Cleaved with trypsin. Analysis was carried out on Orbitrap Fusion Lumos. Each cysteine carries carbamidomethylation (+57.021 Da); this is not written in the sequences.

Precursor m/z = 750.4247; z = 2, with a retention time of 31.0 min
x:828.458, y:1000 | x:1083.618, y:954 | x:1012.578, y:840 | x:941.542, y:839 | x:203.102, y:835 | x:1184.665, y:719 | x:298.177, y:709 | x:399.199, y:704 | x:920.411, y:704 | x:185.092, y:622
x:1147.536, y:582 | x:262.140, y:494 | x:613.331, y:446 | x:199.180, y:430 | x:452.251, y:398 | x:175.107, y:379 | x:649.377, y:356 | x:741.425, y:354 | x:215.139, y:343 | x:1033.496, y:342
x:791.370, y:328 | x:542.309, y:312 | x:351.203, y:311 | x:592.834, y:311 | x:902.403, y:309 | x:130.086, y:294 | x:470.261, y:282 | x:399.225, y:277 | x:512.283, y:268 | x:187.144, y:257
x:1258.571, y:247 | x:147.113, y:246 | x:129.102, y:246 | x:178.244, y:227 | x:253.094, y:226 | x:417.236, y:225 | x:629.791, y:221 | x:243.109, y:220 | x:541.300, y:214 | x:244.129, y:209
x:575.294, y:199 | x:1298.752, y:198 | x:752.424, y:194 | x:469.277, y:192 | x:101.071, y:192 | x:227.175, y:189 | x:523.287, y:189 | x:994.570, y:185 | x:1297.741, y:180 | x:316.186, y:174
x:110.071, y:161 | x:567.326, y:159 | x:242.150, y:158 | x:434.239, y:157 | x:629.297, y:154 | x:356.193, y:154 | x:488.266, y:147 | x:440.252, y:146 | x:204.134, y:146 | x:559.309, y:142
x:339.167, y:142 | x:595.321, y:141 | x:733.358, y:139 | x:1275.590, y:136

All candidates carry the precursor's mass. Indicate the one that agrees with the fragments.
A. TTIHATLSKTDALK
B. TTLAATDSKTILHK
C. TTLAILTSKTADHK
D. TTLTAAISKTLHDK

D. Matched fragment ions of the b and y series: 7 for A, 9 for B, 8 for C and 20 for D.

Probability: 0.99
Fragment assignments: 110.07 -> H immonium, 129.10 -> y1-H2O, 130.09 -> y1-NH3, 147.11 -> y1, 175.11 -> a2, 185.09 -> b2-H2O, 187.14 -> internal TL-CO, 203.10 -> b2, 215.14 -> internal TL, 244.13 -> y2-H2O, 253.09 -> internal HD, 262.14 -> y2, 298.18 -> b3-H2O, 316.19 -> b3, 399.20 -> y3, 399.23 -> b4-H2O, 417.24 -> b4, 470.26 -> b5-H2O, 488.27 -> b5, 512.28 -> y4, 541.30 -> b6-H2O, 542.31 -> y10^2, 559.31 -> b6, 592.83 -> y11^2, 595.32 -> y5-H2O, 613.33 -> y5, 649.38 -> y12^2, 741.43 -> y6, 828.46 -> y7, 941.54 -> y8, 994.57 -> y9-H2O, 1012.58 -> y9, 1083.62 -> y10, 1184.67 -> y11, 1297.74 -> y12, 1298.75 -> y12 iso1
Probably co-isolated: LLQNIESESHFGK [z=2] - 204.13 -> y2, 227.18 -> b2, 351.20 -> y3, 469.28 -> b4, 575.29 -> y5, 791.37 -> y7, 920.41 -> y8, 1033.50 -> y9, 1147.54 -> y10, 1275.59 -> y11